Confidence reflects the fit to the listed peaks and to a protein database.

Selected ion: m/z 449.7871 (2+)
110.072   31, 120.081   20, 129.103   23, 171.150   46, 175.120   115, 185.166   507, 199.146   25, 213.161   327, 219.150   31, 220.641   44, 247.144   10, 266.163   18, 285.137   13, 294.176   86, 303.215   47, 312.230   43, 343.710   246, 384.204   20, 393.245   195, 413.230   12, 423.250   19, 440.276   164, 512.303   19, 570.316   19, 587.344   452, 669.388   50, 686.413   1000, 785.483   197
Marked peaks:
| m/z | ion |
|---|---|
| 175.120 | y1 +R |
| 303.215 | y2 +K |
| 440.276 | y3 +H |
| 587.344 | y4 +F |
| 294.176 | y4^2 |
| 686.413 | y5 +V |
| 343.710 | y5^2 |
| 785.483 | y6 +V |
| 393.245 | y6^2 |
| 213.161 | b2 +IV |
| 312.230 | b3 +V |
| 423.250 | y3-NH3 |
| 570.316 | y4-NH3 |
| 669.388 | y5-NH3 |
| 185.166 | a2 |
| 171.150 | VV-CO internal |
| 199.146 | VV internal |
| 219.150 | VF-CO internal |
| 247.144 | VF internal |
| 266.163 | HK internal |
| 285.137 | FH internal |
| 384.204 | VFH internal |
| 413.230 | FHK internal |
| 512.303 | VFHK internal |
| 110.072 | imm. H |
| 120.081 | imm. F |
Putative IDs: {"IVVFHKR": "confident"}
Theoretical neutral mass: 897.5549 Da
Share of listed intensity explained: 98%
Bond coverage: 6 of 6
Protein match: Large ribosomal subunit protein bL21 (rplU, A0A4P6HMB0)
Order not fixed by the main ion series: none

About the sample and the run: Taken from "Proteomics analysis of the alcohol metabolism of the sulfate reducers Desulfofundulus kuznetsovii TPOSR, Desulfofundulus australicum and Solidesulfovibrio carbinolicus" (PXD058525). Sample conditions: material: cells; genotype: wild type; treatment: electron donor: ethanol; dose: 20 mM; medium: sulfate basal medium with cobalt and vitamin B12; time: mid-exponential phase. enzyme=trypsin. The peptide ions were fragmented by HCD; the mass spectrometer was Orbitrap Exploris 480.